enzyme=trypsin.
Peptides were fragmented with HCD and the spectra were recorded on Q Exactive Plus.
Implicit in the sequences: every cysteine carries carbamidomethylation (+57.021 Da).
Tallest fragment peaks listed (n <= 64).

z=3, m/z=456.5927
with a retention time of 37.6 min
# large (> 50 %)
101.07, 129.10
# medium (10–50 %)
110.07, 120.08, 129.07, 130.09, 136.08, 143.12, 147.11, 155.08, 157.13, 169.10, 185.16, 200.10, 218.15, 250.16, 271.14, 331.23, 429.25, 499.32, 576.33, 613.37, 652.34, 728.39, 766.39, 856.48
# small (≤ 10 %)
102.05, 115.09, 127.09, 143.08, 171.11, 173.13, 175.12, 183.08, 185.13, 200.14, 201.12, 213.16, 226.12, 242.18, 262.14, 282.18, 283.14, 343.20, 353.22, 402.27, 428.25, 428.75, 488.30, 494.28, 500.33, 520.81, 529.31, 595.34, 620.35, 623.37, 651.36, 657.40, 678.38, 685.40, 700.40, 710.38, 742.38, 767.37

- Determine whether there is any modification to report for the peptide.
  None.

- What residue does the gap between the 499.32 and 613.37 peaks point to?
  The peaks are 114.05 apart, matching asparagine (N) with residue mass 114.04.

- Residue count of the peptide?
  Length: 14 residues.

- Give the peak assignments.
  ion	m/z
y1-H2O	129.10
a2	101.07
y1	147.11
b2	129.07
b3	200.10
y1-NH3	130.09
y5	499.32
y7	728.39
y2	218.15
internal-AAQ	271.14
y5²⁺	250.16
internal-AL-CO	157.13
y11-NH3²⁺	576.33
y8	856.48
y3	331.23
y6	613.37
internal-PA	169.10
internal-AA-CO	115.09
y8²⁺	428.75
internal-PAL	282.18
y10²⁺	520.81
y12²⁺	620.35
y4	402.27
internal-AL	185.13
y2-H2O	200.14
internal-AA	143.08
internal-PALA	353.22
internal-ALKD	428.25
internal-LK	242.18
y2-NH3	201.12
internal-NPA	283.14
y7-H2O	710.38

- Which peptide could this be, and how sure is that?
  #1 GAAQALKDNPALAK (confident)

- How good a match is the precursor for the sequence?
  m/z calculated: 456.5929. Resulting error: -0.4 ppm.

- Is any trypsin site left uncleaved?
  1, namely after K7.

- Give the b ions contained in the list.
  b2 and b3.

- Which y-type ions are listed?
  y1, y2, y3, y4, y5, y6, y7, y8, y10 and y12.